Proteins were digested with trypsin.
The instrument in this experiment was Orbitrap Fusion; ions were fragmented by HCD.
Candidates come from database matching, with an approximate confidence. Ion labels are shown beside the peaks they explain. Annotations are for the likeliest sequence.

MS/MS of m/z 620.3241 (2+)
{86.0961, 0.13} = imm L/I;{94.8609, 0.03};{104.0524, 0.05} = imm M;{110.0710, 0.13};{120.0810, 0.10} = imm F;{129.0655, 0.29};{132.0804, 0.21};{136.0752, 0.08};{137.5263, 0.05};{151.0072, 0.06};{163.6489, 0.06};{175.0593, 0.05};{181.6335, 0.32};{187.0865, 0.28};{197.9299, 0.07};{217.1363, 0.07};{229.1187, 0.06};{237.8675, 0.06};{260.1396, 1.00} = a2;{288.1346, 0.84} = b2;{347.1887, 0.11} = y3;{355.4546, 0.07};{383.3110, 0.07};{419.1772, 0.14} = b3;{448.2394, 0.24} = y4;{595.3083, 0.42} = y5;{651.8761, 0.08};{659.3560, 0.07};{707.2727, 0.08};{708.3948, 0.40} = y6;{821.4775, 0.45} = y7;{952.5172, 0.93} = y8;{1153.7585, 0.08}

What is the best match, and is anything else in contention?
1. TWMLIFTAEK 99%

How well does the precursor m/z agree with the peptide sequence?
Theoretical m/z = 620.3257, thus error = -2.6 ppm.

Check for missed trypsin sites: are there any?
No missed cleavages.

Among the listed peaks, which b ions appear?
b2 and b3.